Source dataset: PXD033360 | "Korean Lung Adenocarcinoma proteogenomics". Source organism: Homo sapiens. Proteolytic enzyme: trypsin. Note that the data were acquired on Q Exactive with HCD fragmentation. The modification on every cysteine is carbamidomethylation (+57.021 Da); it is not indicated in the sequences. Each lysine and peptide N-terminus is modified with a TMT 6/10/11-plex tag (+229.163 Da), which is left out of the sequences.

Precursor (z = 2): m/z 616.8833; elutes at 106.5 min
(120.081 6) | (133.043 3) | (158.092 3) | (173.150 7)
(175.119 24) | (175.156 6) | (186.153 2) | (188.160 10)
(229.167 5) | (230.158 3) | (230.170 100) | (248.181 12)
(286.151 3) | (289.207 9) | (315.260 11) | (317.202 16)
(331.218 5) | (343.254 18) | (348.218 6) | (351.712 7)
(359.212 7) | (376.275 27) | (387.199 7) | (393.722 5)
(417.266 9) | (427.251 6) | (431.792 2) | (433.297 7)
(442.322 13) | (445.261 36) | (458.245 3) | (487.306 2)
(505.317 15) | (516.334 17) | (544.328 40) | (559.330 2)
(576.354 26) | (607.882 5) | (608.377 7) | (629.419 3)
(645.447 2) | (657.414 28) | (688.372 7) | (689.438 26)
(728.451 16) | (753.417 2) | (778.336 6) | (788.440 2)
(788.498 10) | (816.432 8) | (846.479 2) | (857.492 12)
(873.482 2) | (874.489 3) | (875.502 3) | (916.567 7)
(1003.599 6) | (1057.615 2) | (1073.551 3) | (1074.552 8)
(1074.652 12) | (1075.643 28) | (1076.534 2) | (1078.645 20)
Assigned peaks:
376.275  y1
505.317  y2
576.354  y3
689.438  y4
916.567  y6
317.202  b1
445.261  b2
544.328  b3
657.414  b4
728.451  b5
857.492  b6
487.306  y2-H2O
559.330  y3-NH3
427.251  b2-H2O
289.207  a1
417.266  a2
516.334  a3
629.419  a4
607.882  precursor-H2O 2+
608.377  precursor-NH3 2+
230.170  whole tag
Possible peptides: {"SQVIAEK": "very strong"}
Modifications: only the fixed ones | Error: -1.7 ppm | Explained intensity: 58% | Bonds covered: 6 of 6 | Source protein: Dedicator of cytokinesis protein 5 (DOCK5, Q9H7D0) | Residues: 1742-1748 | Protein's organism: Homo sapiens | Precursor neutral mass: 1231.752 Da | Order not shown by the fragments: none